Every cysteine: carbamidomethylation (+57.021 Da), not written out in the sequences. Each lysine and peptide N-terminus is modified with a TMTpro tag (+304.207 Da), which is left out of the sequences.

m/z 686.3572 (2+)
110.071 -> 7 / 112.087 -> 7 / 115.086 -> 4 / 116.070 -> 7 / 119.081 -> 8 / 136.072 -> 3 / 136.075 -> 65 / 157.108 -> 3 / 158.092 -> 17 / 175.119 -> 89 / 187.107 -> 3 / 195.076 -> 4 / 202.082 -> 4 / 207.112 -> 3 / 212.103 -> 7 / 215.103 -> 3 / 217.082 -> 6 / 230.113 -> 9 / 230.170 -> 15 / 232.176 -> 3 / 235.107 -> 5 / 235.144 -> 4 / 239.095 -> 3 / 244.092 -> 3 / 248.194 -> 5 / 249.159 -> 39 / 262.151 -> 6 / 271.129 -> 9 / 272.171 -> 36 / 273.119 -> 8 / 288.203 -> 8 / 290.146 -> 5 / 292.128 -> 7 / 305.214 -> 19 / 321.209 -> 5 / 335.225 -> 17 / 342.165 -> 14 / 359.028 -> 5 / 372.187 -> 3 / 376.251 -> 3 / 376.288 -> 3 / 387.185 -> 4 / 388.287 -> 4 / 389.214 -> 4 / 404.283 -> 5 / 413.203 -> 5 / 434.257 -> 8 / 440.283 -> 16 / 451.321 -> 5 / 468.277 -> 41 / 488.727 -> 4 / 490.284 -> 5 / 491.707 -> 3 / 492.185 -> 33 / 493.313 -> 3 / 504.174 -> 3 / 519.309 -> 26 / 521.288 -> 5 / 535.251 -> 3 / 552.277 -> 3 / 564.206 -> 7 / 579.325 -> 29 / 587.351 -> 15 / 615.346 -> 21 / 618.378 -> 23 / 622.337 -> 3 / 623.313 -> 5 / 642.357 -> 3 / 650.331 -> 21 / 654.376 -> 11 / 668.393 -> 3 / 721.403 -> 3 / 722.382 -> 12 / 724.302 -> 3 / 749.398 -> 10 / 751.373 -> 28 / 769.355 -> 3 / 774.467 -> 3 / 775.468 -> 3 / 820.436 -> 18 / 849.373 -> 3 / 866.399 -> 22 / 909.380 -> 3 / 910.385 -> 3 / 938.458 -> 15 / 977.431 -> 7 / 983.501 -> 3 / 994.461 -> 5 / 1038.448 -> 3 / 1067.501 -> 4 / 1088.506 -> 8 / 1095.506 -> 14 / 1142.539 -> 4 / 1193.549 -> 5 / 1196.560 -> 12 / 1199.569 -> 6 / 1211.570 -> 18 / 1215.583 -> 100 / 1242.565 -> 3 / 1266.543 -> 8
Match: ESEVAYVDR (confidence 99%)
Modified residues: only the fixed ones | Calculated monoisotopic mass: 1370.7002 Da | Error: -0.3 ppm | Intensity explained: 30% | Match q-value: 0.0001 | Source protein: Histone-lysine N-methyltransferase SETDB1 (Setdb1, O88974) | Protein's organism: Mus musculus | Measured neutral mass: 1370.700 Da
Annotation: 175.119 (y(1)), 290.146 (y(2)), 389.214 (y(3)), 552.277 (y(4)), 623.313 (y(5)), 722.382 (y(6)), 938.458 (y(8)), 434.257 (b(1)), 521.288 (b(2)), 650.331 (b(3)), 749.398 (b(4)), 820.436 (b(5)), 983.501 (b(6)), 157.108 (y(1)-18), 158.092 (y(1)-17), 273.119 (y(2)-17), 372.187 (y(3)-17), 535.251 (y(4)-17), 622.337 (a(3)), 721.403 (a(4)), 387.185 (internal-SEVA), 112.087 (immonium R-17), 136.075 (immonium Y), 305.214 (tag ion)

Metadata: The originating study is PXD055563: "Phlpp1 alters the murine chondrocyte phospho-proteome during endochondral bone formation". Derived from Mus musculus. Conditions of this sample: material: chondrocytes; extract: total protein (unenriched); fraction: 07. Digestion enzyme: trypsin. Run on Orbitrap Fusion Lumos.